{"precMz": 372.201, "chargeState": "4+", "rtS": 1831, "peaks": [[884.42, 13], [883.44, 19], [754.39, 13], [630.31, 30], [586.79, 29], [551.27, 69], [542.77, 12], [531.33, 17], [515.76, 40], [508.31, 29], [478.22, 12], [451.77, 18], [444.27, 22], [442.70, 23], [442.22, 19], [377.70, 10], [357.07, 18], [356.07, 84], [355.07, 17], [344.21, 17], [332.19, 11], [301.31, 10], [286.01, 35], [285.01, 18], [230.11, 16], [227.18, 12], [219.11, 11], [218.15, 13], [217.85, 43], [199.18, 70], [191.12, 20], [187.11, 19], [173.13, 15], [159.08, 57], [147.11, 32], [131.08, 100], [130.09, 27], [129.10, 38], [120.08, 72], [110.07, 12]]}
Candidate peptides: {"IISAAFEERHNAK": "confident"}
Modifications: none; Formula: C65H104N20O20; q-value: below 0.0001; Source protein: Vacuolar protein sorting-associated protein 33A (Vps33a, Q9D2N9); Protein positions: 319-331; Organism: Mus musculus; Observed mass: 1484.775 Da; Order not fixed by the main ion series: E8-H10
Assigned peaks: 131.08 (int SA-CO), 120.08 (F immonium), 199.18 (a2), 551.27 (y9^2+), 159.08 (int SA), 515.76 (y8^2+), 129.10 (y1-H2O), 147.11 (y1), 630.31 (y11^2+), 586.79 (y10^2+), 130.09 (y1-NH3), 191.12 (int AF-CO), 442.22 (y7^2+), 883.44 (y7), 230.11 (int SAA), 218.15 (y2), 754.39 (y6), 542.77 (y9-NH3^2+), 227.18 (b2), 110.07 (H immonium), 219.11 (int AF), 332.19 (y3), 377.70 (y6^2+)

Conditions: Taxon: Mus musculus. The sample: strain: C57BL/10J; extract: SDS lysate, MED FASP LysC and trypsin digest. Digestion was done with trypsin. Instrument: Q Exactive HF, HCD.